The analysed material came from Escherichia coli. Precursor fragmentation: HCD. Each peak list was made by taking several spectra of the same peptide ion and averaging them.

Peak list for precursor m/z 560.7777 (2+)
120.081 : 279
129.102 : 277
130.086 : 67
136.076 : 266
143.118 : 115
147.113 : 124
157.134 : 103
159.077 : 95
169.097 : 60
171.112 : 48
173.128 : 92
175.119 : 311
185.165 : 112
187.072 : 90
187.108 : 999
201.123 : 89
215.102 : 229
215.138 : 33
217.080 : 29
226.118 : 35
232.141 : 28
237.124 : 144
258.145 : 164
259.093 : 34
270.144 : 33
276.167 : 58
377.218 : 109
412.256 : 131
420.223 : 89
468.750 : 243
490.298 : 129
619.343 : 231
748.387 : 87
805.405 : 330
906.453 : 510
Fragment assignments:
  175.119 y(1)
  276.167 y(2)
  377.218 y(3)
  490.298 y(4)
  619.343 y(5)
  748.387 y(6)
  805.405 y(7)
  906.453 y(8)
  215.102 b(2)
  187.108 a(2)
  159.077 int TG
  173.128 int VT-CO
  187.072 int GE
  201.123 int VT
  215.138 int LT
  258.145 int VTG
  259.093 int EE
Likeliest peptide: DVTGEELTTR
Chance of being right: 99%
Bond coverage: 8 of 9; Species: Escherichia coli; Order not fixed by the main ion series: D1-V2